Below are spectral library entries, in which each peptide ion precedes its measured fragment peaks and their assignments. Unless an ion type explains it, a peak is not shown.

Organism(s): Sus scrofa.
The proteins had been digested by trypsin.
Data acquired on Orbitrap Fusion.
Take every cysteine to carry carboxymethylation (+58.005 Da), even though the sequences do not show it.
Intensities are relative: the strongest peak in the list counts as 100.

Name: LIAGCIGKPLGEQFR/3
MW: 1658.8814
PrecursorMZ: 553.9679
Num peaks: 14
175.12 10 y1
186.12 14 int. GK
199.18 68 a2
227.18 19 b2
290.08 16 int. AGC
636.31 8 y5
653.33 7 y11(2+)
681.84 22 y12(2+)
717.37 100 y13(2+)
773.91 8 y14(2+)
774.41 10 y14(2+) iso1
846.45 80 y7
1007.56 20 b10-NH3
1031.57 18 y9
Assignment confidence: 0.99

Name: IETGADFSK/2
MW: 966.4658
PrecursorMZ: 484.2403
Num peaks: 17
120.08 6 imm. F
129.10 8 y1-H2O
130.09 4 y1-NH3
147.11 7 y1
215.14 71 a2
234.14 9 y2
243.13 42 b2
345.14 6 int. TGAD
381.21 18 y3
475.24 7 prec-H2O(2+)
496.24 10 y4
567.28 7 y5
624.30 24 y6
707.33 7 y7-H2O
725.35 100 y7
836.38 15 y8-H2O
854.39 22 y8
Assignment confidence: 0.99